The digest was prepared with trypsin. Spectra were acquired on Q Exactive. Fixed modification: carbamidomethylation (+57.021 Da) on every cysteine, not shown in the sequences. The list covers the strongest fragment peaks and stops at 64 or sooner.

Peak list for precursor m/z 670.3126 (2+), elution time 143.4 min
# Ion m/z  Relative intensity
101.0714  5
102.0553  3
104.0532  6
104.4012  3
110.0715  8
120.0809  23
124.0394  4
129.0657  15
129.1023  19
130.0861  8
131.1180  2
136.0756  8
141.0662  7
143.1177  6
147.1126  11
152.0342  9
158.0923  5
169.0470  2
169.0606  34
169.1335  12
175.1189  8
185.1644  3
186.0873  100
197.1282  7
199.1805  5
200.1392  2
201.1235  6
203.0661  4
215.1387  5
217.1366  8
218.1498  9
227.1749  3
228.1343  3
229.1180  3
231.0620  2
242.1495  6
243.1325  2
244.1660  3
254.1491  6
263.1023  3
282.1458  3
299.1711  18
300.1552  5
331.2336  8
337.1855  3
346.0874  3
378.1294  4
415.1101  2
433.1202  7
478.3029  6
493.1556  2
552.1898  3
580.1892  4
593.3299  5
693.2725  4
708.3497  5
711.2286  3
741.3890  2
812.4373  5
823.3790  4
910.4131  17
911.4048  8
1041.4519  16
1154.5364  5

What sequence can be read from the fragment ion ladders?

Precursor record: m/z 670.3126 | charge 2+ | neutral mass 1338.611 Da.

Series: y; read from: C-terminus; start: water plus a proton (19.018):
y1 147.1126: +128.0948 = K
y2 218.1498: +71.0372 = A
y3 331.2336: +113.0838 = L/I
y4 478.3029: +147.0693 = F
y5 593.3299: +115.0270 = D
y6 708.3497: +115.0198 = D
y7 823.3790: +115.0293 = D
y8 910.4131: +87.0341 = S
y9 1041.4519: +131.0388 = M
y10 1154.5364: +113.0845 = L/I
From the last y ion to the intact peptide (MH+): 185.08 = perhaps A + N, or G + Q (order unknown)

From a start of one proton (1.007), the b ions read from the N-terminal end:
b2 186.0873: +185.0800 = perhaps A + N, or G + Q (order unknown)
b3 299.1711: +113.0838 = L/I

So far the sequence reads <gap 185.0800>LMSDDDFLAK, with masses in place of the unread parts. Leu and Ile weigh the same, so both are written L.

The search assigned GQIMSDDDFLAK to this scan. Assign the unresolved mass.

Gap 185.0800 -> GQ (185.080)
The whole peptide comes to 1338.613 Da, against 1338.611 measured.

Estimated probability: 99%
Matched peaks: 101.07 [imm Q] | 104.05 [imm M] | 120.08 [imm F] | 129.10 [y1-H2O] | 130.09 [y1-NH3] | 147.11 [y1] | 158.09 [a2] | 169.06 [b2-NH3] | 186.09 [b2] | 200.14 [y2-H2O] | 201.12 [y2-NH3] | 203.07 [int. SD] | 218.15 [y2] | 231.06 [int. DD] | 242.15 [int. QI] | 263.10 [int. DF] | 282.15 [b3-NH3] | 299.17 [b3] | 331.23 [y3] | 346.09 [int. DDD] | 378.13 [int. DDF] | 433.12 [int. SDDD] | 478.30 [y4] | 493.16 [int. DDDF] | 593.33 [y5] | 708.35 [y6] | 823.38 [y7] | 910.41 [y8] | 1041.45 [y9] | 1154.54 [y10]